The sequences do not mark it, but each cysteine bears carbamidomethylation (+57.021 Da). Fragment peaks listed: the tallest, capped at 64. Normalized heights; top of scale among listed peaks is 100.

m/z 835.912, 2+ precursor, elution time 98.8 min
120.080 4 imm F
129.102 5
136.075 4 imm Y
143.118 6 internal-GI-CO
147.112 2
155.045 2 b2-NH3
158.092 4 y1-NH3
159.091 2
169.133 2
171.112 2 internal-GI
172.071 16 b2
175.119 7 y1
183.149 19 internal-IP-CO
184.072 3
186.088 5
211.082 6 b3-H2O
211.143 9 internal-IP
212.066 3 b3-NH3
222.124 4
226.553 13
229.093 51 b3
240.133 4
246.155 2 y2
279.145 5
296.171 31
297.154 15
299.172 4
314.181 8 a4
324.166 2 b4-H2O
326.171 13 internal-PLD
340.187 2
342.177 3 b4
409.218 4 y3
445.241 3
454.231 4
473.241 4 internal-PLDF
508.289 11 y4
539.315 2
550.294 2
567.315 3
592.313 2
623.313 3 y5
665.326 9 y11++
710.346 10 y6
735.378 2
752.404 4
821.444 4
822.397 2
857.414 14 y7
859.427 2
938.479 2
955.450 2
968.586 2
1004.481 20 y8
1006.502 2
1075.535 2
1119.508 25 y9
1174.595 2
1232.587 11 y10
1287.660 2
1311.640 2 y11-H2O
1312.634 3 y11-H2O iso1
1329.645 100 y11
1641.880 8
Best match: GNGIPLDFFSDVYAR
Chance of being right: 0.99
Modifications: none; Molecular formula: C77H111N19O23; Monoisotopic mass: 1669.8100 Da; Backbone bonds with an ion: 13 of 14; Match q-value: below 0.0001; Protein match: ABC-type dipeptide transport system, periplasmic component (Ferpe_0761, H9UBI5); Species: Fervidobacterium pennivorans; Termini: one end was not made by the enzyme

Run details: Sample origin: Fervidobacterium pennivorans DSM 9078. Sample conditions: strain: DSM 9078; genome: CP003260. The enzyme used for digestion was trypsin. Data were collected on Orbitrap Exploris 480.